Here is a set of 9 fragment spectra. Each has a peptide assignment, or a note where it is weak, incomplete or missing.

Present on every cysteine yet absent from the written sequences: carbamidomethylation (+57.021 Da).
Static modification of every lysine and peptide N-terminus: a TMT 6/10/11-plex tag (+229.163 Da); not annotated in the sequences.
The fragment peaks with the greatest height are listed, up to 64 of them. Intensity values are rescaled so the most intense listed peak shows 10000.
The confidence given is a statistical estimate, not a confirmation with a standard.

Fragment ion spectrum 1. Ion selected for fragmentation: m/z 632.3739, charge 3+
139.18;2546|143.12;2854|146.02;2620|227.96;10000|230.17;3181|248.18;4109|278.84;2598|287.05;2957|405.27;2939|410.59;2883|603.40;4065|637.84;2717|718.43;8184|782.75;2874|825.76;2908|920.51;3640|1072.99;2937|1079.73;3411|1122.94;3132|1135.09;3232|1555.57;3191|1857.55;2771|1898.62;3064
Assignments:
- b3, 603.40
- b4, 718.43
- b6, 920.51
- y11-H2O^2, 637.84
- whole tag, 230.17
Sequences that fit: {"FLLDMATTAVAVGK": "60%", "something else": "40%"}
Observed mass: 1894.100 Da

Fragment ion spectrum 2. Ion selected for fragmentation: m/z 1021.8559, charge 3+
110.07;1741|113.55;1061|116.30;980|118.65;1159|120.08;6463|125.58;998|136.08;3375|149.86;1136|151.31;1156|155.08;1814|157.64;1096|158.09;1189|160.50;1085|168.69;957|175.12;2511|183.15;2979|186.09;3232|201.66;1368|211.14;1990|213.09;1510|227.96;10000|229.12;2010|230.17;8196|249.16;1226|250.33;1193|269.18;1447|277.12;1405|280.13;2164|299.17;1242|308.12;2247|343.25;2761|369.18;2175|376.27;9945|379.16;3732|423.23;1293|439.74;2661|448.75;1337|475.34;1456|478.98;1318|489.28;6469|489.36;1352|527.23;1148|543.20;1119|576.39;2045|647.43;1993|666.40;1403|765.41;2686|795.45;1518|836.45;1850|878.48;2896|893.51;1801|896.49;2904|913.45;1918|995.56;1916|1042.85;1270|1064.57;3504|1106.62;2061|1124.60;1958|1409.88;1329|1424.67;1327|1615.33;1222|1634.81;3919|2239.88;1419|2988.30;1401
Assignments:
- y1, 175.12
- y3, 423.23
- b1, 343.25
- b4, 666.40
- b5, 795.45
- b6, 896.49
- b7, 995.56
- b8, 1124.60
- y1-NH3, 158.09
- y12-CH4SO, 1424.67
- y14-CH4SO, 1634.81
- b6-H2O, 878.48
- imm. F, 120.08
- whole tag, 230.17
Sequences that fit: {"LPPEETVEVAAPIFEEGM(+15.99)EVEVFTR": "90%"}
Molecular formula: C135[13C]4H216N29[15N]O45S | Mass error: +3.2 ppm | Backbone bonds with an ion: 8 of 24 | Observed mass: 3062.546 Da

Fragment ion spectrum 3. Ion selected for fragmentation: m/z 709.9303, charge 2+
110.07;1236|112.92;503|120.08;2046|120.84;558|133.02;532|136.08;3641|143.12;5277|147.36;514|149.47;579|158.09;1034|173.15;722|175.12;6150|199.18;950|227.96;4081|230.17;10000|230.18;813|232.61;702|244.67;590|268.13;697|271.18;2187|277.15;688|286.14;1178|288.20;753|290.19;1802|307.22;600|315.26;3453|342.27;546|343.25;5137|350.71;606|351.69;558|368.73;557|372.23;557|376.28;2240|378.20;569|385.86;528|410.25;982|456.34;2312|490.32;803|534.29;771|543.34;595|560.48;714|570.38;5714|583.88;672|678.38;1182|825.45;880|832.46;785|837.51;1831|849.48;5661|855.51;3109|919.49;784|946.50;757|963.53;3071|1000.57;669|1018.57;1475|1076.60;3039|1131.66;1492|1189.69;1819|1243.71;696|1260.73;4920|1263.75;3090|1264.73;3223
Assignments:
- y1, 175.12
- y2, 288.20
- y7, 849.48
- y8, 963.53
- y9, 1076.60
- b1, 343.25
- b2, 456.34
- b3, 570.38
- b6, 855.51
- b7, 1018.57
- b8, 1131.66
- y1-NH3, 158.09
- y2-NH3, 271.18
- y7-NH3, 832.46
- y8-NH3, 946.50
- b6-H2O, 837.51
- b7-H2O, 1000.57
- a1, 315.26
- int. PST-H2O, 268.13
- int. YL, 277.15
- int. PST, 286.14
- int. TYL, 378.20
- imm. Y, 136.08
- whole tag, 230.17
Sequences that fit: {"LLNPSTYLIR": "99%"}
Molecular formula: C63[13C]4H112N15[15N]O17 | Mass error: -2.5 ppm | Backbone bonds with an ion: 7 of 9 | Observed mass: 1417.846 Da

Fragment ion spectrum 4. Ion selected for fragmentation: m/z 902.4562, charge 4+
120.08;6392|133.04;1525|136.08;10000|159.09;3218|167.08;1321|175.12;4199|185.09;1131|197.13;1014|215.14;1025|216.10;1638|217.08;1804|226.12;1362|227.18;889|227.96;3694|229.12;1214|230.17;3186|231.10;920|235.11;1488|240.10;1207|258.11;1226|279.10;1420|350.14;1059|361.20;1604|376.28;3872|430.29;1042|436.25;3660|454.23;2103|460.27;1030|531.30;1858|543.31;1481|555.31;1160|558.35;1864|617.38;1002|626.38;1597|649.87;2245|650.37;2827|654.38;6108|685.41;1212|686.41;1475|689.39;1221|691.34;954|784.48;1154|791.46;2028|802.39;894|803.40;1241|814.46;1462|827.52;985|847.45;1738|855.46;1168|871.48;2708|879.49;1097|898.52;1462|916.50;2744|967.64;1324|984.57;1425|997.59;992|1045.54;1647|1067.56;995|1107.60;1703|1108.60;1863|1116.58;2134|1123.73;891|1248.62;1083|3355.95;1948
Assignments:
- y1, 175.12
- y2, 361.20
- y3, 460.27
- y4, 531.30
- y8, 916.50
- y9, 1045.54
- y10, 1116.58
- b2, 430.29
- b3, 558.35
- b4, 686.41
- b5, 814.46
- b6, 871.48
- b7, 984.57
- int. AEG-H2O, 240.10
- int. AEG, 258.11
- int. DYA, 350.14
- imm. Y, 136.08
- imm. W, 159.09
- whole tag, 230.17
Sequences that fit: {"SLQQQGITNVLVDGMDYAEQAAEGSQLAVWR": "90%"}
Molecular formula: C153[13C]4H249N42[15N]O52S | Mass error: -0.8 ppm | Backbone bonds with an ion: 13 of 30 | Observed mass: 3605.796 Da

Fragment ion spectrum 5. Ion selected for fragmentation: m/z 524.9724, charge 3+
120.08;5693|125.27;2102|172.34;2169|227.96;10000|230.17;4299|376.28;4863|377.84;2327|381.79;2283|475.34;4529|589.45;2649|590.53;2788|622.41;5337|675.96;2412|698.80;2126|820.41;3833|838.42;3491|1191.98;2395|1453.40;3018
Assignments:
- y1, 376.28
- y2, 475.34
- y3, 622.41
- b6, 838.42
- b6-H2O, 820.41
- imm. F, 120.08
- whole tag, 230.17
Sequences that fit: {"TSEGFSLFVK": "90%"}
Molecular formula: C68[13C]8H119N13[15N]2O20 | Mass error: -0.7 ppm | Backbone bonds with an ion: 4 of 9 | Observed mass: 1571.895 Da

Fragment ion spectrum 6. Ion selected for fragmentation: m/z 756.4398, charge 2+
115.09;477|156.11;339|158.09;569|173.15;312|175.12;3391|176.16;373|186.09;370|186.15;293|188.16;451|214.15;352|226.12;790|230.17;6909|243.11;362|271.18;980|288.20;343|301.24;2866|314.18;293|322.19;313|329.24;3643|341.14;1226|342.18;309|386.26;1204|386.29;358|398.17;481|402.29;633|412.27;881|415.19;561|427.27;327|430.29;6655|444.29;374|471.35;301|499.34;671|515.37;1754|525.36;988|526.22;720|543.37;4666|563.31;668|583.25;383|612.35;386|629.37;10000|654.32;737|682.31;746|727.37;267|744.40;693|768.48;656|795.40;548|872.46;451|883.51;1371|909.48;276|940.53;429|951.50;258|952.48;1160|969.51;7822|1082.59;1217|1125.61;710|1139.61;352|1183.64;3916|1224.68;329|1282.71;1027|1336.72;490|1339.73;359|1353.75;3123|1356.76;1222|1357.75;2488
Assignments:
- y1, 175.12
- y2, 288.20
- y4, 444.29
- y6, 629.37
- y7, 744.40
- y8, 872.46
- y9, 969.51
- y10, 1082.59
- y11, 1183.64
- b1, 329.24
- b2, 430.29
- b3, 543.37
- b5, 768.48
- b6, 883.51
- b7, 940.53
- b9, 1125.61
- b10, 1224.68
- y1-NH3, 158.09
- y2-NH3, 271.18
- y4-NH3, 427.27
- y6-NH3, 612.35
- y7-NH3, 727.37
- y9-H2O, 951.50
- y9-NH3, 952.48
- b2-H2O, 412.27
- b3-H2O, 525.36
- a1, 301.24
- a2, 402.29
- a3, 515.37
- int. GQ, 186.09
- int. PQ, 226.12
- int. GQG, 243.11
- int. PQD, 341.14
- int. GQGV, 342.18
- int. PQDG, 398.17
- int. PQDGQ, 526.22
- int. PQDGQG, 583.25
- whole tag, 230.17
Sequences that fit: {"VTIPQDGQGVIR": "99%"}
Molecular formula: C63[13C]4H115N18[15N]O20 | Mass error: -1.3 ppm | Backbone bonds with an ion: 11 of 11 | Observed mass: 1510.865 Da

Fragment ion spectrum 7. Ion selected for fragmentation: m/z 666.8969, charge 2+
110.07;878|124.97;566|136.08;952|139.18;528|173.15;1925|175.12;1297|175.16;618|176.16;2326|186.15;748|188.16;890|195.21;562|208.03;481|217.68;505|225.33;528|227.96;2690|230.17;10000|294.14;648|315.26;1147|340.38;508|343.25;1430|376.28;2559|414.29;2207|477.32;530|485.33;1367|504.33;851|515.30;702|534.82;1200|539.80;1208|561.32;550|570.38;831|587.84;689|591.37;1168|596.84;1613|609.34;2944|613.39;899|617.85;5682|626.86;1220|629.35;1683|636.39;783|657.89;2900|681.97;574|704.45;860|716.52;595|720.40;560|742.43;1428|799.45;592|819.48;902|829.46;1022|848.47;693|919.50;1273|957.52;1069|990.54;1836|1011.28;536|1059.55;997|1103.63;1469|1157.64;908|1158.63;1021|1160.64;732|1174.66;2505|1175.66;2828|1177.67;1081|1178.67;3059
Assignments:
- y1, 376.28
- y2, 504.33
- y3, 591.37
- y4, 720.40
- y5, 848.47
- y6, 919.50
- y7, 990.54
- b1, 343.25
- b2, 414.29
- b3, 485.33
- b4, 613.39
- b5, 742.43
- b6, 829.46
- b7, 957.52
- a1, 315.26
- prec-H2O^2, 657.89
- whole tag, 230.17
Sequences that fit: {"LAAQESQK": "99%"}
Molecular formula: C52[13C]8H103N13[15N]2O18 | Mass error: -1.7 ppm | Backbone bonds with an ion: 7 of 7 | Observed mass: 1331.779 Da

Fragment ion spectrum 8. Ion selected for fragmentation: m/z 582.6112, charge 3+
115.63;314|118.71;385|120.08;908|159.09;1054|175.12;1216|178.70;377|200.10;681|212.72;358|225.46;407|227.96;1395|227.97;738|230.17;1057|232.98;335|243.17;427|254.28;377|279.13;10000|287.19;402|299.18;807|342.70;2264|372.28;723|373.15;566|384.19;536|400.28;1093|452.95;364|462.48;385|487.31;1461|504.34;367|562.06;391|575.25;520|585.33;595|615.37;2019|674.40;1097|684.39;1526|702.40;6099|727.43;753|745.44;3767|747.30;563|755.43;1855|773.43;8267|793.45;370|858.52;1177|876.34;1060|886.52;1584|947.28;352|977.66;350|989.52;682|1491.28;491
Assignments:
- y1, 175.12
- y5, 585.33
- b3, 575.25
- b5, 747.30
- b6, 876.34
- y3-NH3, 384.19
- imm. W, 159.09
- whole tag, 230.17
Sequences that fit: {"DDDGDEVWLAPER": "90%"}
Molecular formula: C72[13C]4H113N18[15N]O28 | Mass error: +0.6 ppm | Backbone bonds with an ion: 5 of 12 | Observed mass: 1744.812 Da

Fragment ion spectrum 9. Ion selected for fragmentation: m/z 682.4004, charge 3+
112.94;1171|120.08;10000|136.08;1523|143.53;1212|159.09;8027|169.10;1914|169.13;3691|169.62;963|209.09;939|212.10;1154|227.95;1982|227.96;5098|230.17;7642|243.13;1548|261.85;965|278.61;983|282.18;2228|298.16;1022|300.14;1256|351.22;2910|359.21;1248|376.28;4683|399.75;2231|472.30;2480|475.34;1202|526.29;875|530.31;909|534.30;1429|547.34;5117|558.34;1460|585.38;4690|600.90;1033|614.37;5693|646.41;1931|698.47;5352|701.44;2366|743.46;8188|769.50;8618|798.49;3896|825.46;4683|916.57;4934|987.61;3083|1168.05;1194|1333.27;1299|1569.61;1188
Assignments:
- y1, 376.28
- y3, 547.34
- y4, 646.41
- y5, 743.46
- b1, 359.21
- b2, 472.30
- b3, 585.38
- b4, 698.47
- b5, 769.50
- b6, 916.57
- b7, 987.61
- y3-NH3, 530.31
- imm. F, 120.08
- imm. W, 159.09
- whole tag, 230.17
Sequences that fit: {"ELILAFAWEPVGNK": "99%"}
Molecular formula: C92[13C]8H155N19[15N]2O24 | Mass error: +1.5 ppm | Backbone bonds with an ion: 11 of 13 | Observed mass: 2044.179 Da

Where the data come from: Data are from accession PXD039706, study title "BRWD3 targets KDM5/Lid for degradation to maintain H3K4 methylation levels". The sample comes from Drosophila melanogaster. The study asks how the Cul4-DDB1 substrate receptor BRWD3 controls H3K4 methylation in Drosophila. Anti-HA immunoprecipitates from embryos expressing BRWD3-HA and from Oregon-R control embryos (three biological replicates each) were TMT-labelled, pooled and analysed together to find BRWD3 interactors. Experimental condition: material: embryos; time: 18-24 h after egg laying; extract: anti-HA immunoprecipitation; mixed conditions: BRWD3-HA IP and Oregon-R control IP, 3 replicates each. Protein digestion was performed with trypsin. Note that the data were acquired on Orbitrap Fusion with HCD fragmentation.